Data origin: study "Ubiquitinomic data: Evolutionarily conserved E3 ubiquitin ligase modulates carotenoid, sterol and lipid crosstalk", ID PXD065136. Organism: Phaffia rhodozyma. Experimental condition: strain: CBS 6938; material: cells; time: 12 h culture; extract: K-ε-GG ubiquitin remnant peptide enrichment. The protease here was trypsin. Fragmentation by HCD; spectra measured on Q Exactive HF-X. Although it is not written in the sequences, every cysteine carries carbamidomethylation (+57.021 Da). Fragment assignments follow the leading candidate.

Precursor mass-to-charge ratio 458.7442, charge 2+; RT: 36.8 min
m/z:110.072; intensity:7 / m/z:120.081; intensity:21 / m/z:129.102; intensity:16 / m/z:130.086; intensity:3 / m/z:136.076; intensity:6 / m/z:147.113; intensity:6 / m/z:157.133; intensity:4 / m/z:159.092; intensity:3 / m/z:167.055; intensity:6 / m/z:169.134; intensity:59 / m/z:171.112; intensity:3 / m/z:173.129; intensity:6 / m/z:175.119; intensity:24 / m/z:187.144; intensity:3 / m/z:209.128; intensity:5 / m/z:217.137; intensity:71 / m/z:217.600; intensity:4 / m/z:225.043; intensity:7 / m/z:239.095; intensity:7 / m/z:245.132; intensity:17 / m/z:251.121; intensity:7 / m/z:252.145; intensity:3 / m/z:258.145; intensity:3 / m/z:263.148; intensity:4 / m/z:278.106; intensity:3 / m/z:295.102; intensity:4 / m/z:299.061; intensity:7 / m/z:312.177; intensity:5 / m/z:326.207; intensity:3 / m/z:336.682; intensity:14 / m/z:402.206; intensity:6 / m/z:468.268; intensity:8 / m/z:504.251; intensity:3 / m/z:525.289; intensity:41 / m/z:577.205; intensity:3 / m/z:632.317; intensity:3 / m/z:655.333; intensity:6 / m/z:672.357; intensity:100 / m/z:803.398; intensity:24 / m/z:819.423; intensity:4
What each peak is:
ion	m/z
y_1 +R	175.119
y_2 +H	312.177
y_4 +GV	468.268
y_5 +G	525.289
y_5^2	263.148
y_6 +F	672.357
y_6^2	336.682
y_7 +M	803.398
y_7^2	402.206
b_2 +IM	245.132
y_6-NH3	655.333
a_2	217.137
imm(H)	110.072
imm(F)	120.081
What it could be:
  IMFGGVHR - 99%
Modifications: none
Chemical formula: C41H65N13O9S
Monoisotopic mass: 915.4749 Da
Mass error: -1.1 ppm
Explained intensity: 66%
Backbone bonds with an ion: 6 of 7